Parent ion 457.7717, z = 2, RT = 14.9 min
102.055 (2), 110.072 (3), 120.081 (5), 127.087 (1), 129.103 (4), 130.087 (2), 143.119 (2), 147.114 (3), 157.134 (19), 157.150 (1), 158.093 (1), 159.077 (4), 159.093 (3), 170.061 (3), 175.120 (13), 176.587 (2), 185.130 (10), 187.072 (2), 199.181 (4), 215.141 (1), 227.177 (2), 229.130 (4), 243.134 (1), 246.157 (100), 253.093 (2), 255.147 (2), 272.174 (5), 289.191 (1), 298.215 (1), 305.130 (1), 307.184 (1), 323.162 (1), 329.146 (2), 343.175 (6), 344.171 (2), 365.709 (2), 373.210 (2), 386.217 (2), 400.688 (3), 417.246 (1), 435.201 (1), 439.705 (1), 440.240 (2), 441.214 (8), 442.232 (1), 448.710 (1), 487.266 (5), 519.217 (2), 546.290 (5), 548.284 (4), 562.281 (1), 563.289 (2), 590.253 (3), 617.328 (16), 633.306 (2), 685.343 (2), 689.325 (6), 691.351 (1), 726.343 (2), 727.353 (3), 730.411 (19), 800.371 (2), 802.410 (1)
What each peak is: 147.114 (y1), 289.191 (y3), 417.246 (y4), 546.290 (y5), 617.328 (y6), 730.411 (y7), 365.709 (y7^2), 185.130 (b2), 298.215 (b3), 129.103 (y1-H2O), 130.087 (y1-NH3), 157.134 (a2), 329.146 (int AEQ), 442.232 (int LAEQ), 102.055 (immonium E)
Potential peptides:
1. ALLAEQAAK - 0.99
Modifications: none
Precursor error: +6.1 ppm
Share of listed intensity explained: 27%
Bonds covered: 6 of 8
From protein: Histidine kinase (C3Y92_01660, A0A4P6HGZ4)
Location: 140-148

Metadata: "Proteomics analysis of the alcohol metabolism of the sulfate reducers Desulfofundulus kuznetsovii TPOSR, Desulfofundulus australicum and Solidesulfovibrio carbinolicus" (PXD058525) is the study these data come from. Sample conditions: material: cells; genotype: wild type; treatment: electron donor: methanol; dose: 20 mM; medium: sulfate basal medium with cobalt and vitamin B12; time: mid-exponential phase. The proteins underwent trypsin digestion. Recorded with HCD fragmentation (instrument: Orbitrap Exploris 480).